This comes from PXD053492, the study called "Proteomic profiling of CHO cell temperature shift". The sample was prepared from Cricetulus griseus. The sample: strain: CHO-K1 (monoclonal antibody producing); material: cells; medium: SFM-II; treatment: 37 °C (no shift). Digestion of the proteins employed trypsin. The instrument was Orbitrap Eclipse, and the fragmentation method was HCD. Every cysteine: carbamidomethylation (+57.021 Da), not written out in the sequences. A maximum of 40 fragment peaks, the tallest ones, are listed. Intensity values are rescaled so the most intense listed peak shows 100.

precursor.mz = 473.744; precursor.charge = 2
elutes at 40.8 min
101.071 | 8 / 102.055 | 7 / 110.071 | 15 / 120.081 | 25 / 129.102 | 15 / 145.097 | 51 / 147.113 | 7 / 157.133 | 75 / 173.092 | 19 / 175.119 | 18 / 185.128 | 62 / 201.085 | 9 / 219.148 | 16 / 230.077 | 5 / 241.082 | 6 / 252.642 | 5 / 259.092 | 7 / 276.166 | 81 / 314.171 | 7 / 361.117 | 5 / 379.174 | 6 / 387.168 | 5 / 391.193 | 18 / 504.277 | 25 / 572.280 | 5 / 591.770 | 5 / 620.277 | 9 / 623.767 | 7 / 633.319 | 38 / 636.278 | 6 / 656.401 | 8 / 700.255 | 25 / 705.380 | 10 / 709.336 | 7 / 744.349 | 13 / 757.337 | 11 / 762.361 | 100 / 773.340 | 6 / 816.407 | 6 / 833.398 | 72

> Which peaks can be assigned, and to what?
102.055 is imm. E; 157.133 is a2; 173.092 is internal AE-CO; 175.119 is y1; 185.128 is b2; 201.085 is internal AE; 241.082 is internal EE-H2O; 252.642 is y4^2; 259.092 is internal EE; 276.166 is y2; 314.171 is b3; 391.193 is y3; 504.277 is y4; 633.319 is y5; 744.349 is y6-H2O; 762.361 is y6; 833.398 is y7

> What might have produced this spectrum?
LAEELDTR, high

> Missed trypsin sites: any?
It has none.

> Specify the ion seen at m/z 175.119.
The signal at m/z 175.119 is annotated y1: the last residue (R), charge 1+.

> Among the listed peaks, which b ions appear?
b2 and b3.